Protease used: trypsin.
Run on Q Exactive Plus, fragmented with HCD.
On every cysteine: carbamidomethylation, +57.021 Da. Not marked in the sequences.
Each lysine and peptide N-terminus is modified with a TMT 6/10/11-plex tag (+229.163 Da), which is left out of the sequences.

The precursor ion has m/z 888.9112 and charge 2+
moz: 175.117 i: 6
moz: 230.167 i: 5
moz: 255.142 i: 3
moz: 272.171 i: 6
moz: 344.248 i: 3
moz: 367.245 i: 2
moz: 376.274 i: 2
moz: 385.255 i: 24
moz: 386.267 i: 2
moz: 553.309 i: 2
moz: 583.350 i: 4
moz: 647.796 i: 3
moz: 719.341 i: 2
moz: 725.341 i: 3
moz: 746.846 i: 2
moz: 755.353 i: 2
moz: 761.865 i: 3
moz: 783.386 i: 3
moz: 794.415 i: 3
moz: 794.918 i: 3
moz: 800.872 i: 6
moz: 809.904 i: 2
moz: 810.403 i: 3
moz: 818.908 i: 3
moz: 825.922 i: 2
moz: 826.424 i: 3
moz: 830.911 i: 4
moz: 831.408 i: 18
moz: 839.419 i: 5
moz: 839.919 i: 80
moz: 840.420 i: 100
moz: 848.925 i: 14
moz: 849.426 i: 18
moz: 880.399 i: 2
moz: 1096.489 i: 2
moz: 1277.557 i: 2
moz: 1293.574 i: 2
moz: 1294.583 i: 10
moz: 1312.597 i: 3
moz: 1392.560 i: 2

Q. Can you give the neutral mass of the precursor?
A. First m/z − 1.00728, then × 2: 1775.808 Da.

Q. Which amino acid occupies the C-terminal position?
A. R (arginine).

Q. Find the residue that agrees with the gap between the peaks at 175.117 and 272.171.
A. Measured gap 97.054 versus residue mass 97.053: a match to proline (P).

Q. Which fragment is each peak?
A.
175.117 → y1 +R
272.171 → y2 +P
385.255 → y3 +L
1096.489 → y8
386.267 → b1 +R
1392.560 → b8
255.142 → y2-NH3
367.245 → y3-H2O
1293.574 → y10-H3PO4
583.350 → b3-H3PO4
1294.583 → b8-H3PO4
647.796 → b8-H3PO4 2+
839.919 → prec-H3PO4 2+
880.399 → prec-NH3 2+
230.167 → whole tag
840.420 → prec-H3PO4 2+ iso1

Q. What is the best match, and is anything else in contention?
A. RQS(ph)CYLCDLPR (0.99)

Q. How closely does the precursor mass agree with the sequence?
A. Against the calculated m/z of 888.9098, the error is +1.5 ppm.

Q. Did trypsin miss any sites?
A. After R1; 1 in total.

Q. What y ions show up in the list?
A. y1, y2, y3 and y8.